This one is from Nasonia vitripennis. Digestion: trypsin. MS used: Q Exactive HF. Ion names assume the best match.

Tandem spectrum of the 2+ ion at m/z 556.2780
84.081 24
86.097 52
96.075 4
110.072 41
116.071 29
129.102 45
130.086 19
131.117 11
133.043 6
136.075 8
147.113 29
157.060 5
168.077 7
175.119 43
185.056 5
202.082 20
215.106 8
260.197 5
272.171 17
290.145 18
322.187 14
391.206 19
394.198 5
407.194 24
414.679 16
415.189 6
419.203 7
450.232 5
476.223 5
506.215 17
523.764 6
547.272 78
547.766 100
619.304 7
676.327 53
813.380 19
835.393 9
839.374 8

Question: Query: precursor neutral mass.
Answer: 1110.541 Da, i.e. (m/z − 1.00728) × 2.

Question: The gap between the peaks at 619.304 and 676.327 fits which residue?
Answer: Difference 57.023, in line with glycine (G) (residue mass 57.021).

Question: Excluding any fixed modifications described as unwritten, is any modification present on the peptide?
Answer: No.

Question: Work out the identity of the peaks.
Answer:
547.766  parent-NH3^2
547.272  parent-H2O^2
676.327  y6
86.097  imm(L/I)
175.119  y1
110.072  imm(H)
407.194  y7^2
813.380  y7
290.145  y2
506.215  y4
168.077  b2-H2O
619.304  y5
419.203  b4-NH3
476.223  b5-NH3

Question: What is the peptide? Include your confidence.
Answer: QGLHGISEDR [secure]

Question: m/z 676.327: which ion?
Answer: The ion at m/z 676.327 is y6, corresponding to the last 6 residues (GISEDR), charge 1+.

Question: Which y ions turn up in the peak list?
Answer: y1, y2, y4, y5, y6 and y7.